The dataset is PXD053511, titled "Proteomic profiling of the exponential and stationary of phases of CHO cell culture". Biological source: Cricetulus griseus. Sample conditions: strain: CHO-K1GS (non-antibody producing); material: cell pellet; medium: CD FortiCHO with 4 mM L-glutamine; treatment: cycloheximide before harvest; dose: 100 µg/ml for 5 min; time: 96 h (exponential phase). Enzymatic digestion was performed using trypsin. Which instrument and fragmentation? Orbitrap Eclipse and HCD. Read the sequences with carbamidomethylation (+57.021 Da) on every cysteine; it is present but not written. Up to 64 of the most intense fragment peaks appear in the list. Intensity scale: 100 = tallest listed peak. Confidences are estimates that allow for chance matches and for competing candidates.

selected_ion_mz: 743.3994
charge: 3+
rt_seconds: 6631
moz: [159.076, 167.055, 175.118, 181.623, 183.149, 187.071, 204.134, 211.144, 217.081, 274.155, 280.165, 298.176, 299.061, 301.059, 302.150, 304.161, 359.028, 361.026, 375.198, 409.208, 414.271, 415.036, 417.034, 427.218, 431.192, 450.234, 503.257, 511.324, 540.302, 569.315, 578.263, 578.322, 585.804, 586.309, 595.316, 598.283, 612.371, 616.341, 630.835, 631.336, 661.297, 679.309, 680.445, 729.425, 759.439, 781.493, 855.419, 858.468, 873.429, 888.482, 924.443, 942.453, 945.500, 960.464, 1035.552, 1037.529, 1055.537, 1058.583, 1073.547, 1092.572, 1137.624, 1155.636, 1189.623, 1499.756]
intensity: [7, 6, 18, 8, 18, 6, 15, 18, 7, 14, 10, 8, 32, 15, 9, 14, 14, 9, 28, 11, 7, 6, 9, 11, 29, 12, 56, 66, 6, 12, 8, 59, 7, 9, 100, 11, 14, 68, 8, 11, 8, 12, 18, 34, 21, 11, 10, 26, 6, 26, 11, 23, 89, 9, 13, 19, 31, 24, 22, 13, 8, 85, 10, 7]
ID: GEGTGTLGSISLPLSELLQAER, probability 99%
Modifications: none
Elemental formula: C95H162N26O35
Species: Cricetulus griseus
Measured neutral mass: 2227.176 Da
Order not fixed by the main ion series: G1-E2, G3-I10
Fragment matches:
* 159.076 = a2+
* 175.118 = y1+
* 183.149 = int(LP-CO)
* 187.071 = b2+
* 211.144 = int(LP)
* 217.081 = int(SE)
* 280.165 = int(SLP-H2O)
* 298.176 = int(SLP)
* 304.161 = y2+
* 375.198 = y3+
* 427.218 = int(PLSE)
* 503.257 = y4+
* 540.302 = int(PLSEL)
* 569.315 = y10-H2O++
* 578.322 = y10++
* 598.283 = b7-H2O+
* 616.341 = y5+
* 729.425 = y6+
* 855.419 = b10-H2O+
* 858.468 = y7+
* 873.429 = b10+
* 942.453 = b11-H2O+
* 945.500 = y8+
* 960.464 = b11+
* 1055.537 = b12-H2O+
* 1058.583 = y9+
* 1073.547 = b12+
* 1137.624 = y10-H2O+
* 1155.636 = y10+
* 1499.756 = b16+